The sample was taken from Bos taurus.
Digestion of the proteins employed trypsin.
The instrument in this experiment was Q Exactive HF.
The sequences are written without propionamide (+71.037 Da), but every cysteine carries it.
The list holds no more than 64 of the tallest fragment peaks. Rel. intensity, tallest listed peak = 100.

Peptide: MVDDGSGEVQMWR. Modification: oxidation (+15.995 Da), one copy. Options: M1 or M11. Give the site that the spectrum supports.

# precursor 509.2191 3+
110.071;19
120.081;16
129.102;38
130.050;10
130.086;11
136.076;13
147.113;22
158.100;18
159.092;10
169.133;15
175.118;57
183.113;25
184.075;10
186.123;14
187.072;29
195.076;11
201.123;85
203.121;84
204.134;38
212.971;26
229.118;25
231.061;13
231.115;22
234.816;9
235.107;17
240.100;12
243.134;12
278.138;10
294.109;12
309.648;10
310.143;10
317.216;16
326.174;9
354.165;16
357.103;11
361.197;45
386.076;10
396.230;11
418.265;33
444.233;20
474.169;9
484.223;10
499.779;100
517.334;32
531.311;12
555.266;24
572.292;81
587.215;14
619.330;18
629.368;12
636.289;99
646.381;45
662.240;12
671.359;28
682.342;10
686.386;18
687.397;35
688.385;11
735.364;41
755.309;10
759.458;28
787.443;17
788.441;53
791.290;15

Checked against b2 at 231.115, y4 at 636.289 and y5 at 735.364: M11 fits, no fit for M1. The modification resides on M11; written in full, MVDDGSGEVQM(ox)WR.

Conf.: 0.99
Peak assignments:
175.118  y1
361.197  y2
636.289  y4
735.364  y5
231.115  b2
662.240  b7
791.290  b8
444.233  y3-CH4SO
572.292  y4-CH4SO
671.359  y5-CH4SO
587.215  b6-H2O
203.121  a2
159.092  imm. W